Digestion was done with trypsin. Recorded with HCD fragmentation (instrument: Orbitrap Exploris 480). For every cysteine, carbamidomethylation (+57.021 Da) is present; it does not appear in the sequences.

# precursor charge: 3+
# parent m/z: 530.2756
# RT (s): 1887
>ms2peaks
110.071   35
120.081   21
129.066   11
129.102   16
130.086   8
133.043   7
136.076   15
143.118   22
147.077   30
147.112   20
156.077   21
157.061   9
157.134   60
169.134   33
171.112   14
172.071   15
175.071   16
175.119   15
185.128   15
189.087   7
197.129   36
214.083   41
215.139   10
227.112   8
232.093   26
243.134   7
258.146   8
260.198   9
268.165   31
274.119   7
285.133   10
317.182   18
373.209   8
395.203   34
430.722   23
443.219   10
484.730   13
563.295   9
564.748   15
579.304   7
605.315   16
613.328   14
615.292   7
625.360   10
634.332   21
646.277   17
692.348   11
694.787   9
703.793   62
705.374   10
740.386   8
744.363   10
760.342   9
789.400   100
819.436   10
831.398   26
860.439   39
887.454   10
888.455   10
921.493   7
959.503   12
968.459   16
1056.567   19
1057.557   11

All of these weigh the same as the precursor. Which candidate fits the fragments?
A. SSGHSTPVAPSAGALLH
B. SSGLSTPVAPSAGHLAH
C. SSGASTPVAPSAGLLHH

(B)
A count of matched b and y ions gives 3 for A, 13 for B and 3 for C.

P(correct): 0.99
Peak identities: immonium H 110.07; a2 147.08; y1 156.08; b2-H2O 157.06; b2 175.07; b3-H2O 214.08; y2 227.11; b3 232.09; SGL internal 258.15; PVA internal 268.17; y8++ 395.20; y9++ 430.72; PSAGHL internal 563.30; y12++ 579.30; y6 605.32; y7 692.35; y8 789.40; y9 860.44; y10 959.50; y11 1056.57